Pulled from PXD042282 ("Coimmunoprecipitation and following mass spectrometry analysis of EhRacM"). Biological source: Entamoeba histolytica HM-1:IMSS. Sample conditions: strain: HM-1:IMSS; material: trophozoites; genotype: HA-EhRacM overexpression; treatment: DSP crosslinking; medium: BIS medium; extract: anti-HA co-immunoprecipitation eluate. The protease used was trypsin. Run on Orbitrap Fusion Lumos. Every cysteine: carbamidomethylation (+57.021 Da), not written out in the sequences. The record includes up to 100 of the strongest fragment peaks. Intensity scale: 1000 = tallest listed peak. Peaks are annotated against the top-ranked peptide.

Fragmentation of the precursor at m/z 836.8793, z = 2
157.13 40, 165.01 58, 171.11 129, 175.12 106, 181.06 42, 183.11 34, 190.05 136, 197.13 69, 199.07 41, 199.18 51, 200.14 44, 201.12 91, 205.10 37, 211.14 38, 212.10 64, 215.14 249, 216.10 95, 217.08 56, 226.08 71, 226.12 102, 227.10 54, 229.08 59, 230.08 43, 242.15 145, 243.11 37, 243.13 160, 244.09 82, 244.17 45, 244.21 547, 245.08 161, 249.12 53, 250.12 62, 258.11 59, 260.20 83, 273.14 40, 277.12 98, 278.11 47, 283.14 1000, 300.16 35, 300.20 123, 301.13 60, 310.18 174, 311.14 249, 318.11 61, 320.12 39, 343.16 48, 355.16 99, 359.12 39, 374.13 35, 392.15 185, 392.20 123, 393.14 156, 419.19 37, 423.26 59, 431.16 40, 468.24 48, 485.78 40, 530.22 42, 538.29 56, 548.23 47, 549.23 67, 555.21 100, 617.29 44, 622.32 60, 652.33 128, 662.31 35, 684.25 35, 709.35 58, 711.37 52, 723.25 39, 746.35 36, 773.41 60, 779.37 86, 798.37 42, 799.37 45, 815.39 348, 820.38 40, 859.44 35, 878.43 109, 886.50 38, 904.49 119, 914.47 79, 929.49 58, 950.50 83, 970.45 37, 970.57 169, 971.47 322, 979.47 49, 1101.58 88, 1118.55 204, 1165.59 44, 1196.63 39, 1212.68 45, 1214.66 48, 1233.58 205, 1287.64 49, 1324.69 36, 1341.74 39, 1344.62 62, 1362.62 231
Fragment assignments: 283.14 -> a2, 310.18 -> y2, 311.14 -> b2, 320.12 -> internal DFG, 343.16 -> internal NDI, 374.13 -> internal FED-H2O, 392.15 -> internal FED, 393.14 -> internal YND, 419.19 -> internal DFGV, 423.26 -> y3, 538.29 -> y4, 555.21 -> b4, 617.29 -> y10++, 652.33 -> y5, 798.37 -> y6-NH3, 815.39 -> y6, 914.47 -> y7, 1118.55 -> y9, 1233.58 -> y10, 1344.62 -> y11-H2O, 1362.62 -> y11
Likeliest peptide: YFEDFGVYNDIYK
Confidence in the match: firm
Modified residues: none
Theoretical neutral mass: 1671.7457 Da
Precursor mass error: -1.0 ppm
Matched intensity: 36%
Observed mass: 1671.744 Da
Residues whose order the peaks leave open: Y1-F2, F5-G6, Y12-K13